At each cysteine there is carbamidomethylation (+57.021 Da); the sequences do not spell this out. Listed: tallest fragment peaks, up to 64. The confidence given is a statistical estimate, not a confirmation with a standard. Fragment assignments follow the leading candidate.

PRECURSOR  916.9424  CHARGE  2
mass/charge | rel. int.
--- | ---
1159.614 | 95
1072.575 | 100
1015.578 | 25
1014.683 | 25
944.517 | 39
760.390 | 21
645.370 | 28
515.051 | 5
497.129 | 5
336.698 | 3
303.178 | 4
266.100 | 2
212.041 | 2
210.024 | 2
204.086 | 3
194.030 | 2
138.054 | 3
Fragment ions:
y(6): 645.370
y(7): 760.390
y(9): 944.517
y(11): 1072.575
y(12): 1159.614
Candidates, best first:
- LSDGDWSGAAIDTAQGLR 90%
PTMs: none
Error: +0.1 ppm
Matched intensity: 78%
Bonds covered: 5 of 17
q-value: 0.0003
Measured neutral mass: 1831.870 Da

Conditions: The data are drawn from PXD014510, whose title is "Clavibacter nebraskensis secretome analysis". Sample source (organism): Clavibacter nebraskensis NCPPB 2581. Recorded for this sample: material: bacterial secretome; strain: DOAB232 (weakly aggressive); medium: tomato xylem sap (non-host). Digestion enzyme: trypsin. Instrument for these spectra: Q Exactive.